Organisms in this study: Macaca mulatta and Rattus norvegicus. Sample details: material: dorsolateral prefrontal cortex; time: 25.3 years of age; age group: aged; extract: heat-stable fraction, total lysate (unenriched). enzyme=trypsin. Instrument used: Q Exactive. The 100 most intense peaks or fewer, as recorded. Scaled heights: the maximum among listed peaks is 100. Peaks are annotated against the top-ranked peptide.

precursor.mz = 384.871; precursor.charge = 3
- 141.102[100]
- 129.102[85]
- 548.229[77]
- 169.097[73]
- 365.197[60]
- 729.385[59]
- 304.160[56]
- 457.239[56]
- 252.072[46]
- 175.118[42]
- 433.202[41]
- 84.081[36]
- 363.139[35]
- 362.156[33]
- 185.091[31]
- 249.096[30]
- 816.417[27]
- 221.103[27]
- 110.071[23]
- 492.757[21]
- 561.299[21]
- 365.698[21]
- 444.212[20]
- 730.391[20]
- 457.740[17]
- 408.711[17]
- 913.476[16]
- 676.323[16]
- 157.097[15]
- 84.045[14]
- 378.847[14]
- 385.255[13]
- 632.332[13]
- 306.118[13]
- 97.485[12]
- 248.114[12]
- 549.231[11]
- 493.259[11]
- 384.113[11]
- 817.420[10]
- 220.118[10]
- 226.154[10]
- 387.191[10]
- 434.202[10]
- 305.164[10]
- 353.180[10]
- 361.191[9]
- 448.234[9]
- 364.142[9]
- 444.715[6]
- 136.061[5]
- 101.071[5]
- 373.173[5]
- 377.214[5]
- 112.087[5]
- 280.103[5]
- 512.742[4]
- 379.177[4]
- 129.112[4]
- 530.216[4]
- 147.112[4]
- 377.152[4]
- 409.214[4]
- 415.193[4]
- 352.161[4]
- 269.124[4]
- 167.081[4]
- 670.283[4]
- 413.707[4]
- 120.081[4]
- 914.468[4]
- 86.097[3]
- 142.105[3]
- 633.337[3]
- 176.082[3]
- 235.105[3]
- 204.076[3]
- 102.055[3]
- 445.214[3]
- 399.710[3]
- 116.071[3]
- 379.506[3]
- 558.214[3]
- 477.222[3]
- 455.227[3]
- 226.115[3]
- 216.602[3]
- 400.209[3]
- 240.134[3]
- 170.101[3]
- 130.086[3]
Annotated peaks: E-H2O immonium 84.045; K-NH3 immonium 84.081; E immonium 102.055; R-NH3 immonium 112.087; R immonium 129.112; a2 141.102; a2 isotope 142.105; int PS-CO 157.097; int PS-H2O 167.081; b2 169.097; b2 isotope 170.101; y1 175.118; int PS 185.091; b3 240.134; y2 304.160; y8+++ 305.164; int PAPS 353.180; y10+++ 361.191; y6++ 365.197; y6++ isotope 365.698; y7-H2O++ 399.710; y7-H2O++ isotope 400.209; y7++ 408.711; y7++ isotope 409.214; y3-H2O 415.193; y3 433.202; y3 isotope 434.202; y8-H2O++ 448.234; y8++ 457.239; y8++ isotope 457.740; y9++ 492.757; y9++ isotope 493.259; y4 561.299; y5 632.332; y5 isotope 633.337; y6 729.385; y6 isotope 730.391; y7 816.417; y7 isotope 817.420; y8 913.476
Peptide: APAPSPAKEER [firm, 99%]
Formula: C49H81N15O17 | Theoretical neutral mass: 1151.5935 Da | Explained intensity: 58% | Backbone bonds with an ion: 10 of 10 | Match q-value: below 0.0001 | Order taken from the database: none